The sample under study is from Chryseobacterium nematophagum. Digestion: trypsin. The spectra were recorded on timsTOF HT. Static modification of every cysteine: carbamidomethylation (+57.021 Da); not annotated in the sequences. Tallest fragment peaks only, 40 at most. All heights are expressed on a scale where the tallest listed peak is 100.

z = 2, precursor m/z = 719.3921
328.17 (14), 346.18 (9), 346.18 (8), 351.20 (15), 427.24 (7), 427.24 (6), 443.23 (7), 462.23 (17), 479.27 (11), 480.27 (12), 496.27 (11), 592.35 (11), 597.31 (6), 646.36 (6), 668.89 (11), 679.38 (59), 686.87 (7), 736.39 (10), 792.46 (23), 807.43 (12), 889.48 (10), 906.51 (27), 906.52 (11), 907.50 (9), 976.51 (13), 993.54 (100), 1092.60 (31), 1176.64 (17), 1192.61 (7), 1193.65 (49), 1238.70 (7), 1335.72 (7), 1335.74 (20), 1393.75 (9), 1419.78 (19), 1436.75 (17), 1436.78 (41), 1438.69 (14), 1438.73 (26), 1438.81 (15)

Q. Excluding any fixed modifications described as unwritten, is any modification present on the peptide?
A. No modification to report.

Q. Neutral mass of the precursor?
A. It is 1436.770 Da, since (m/z − 1.00728) × 2 gives that value.

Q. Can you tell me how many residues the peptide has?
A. 13 amino acid residues.

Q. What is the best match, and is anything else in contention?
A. MLTVSNLSLQFGK, probability 0.99

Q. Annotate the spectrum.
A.
351.20  y3
479.27  y4
592.35  y5
679.38  y6
792.46  y7
906.51  y8
993.54  y9
1092.60  y10
1193.65  y11
346.18  b3
462.23  y4-NH3
889.48  y8-NH3
976.51  y9-NH3
1176.64  y11-NH3
328.17  b3-H2O
427.24  b4-H2O

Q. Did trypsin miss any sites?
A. Missed cleavages: none.

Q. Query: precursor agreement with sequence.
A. Computed m/z 719.3921, giving -0.1 ppm error.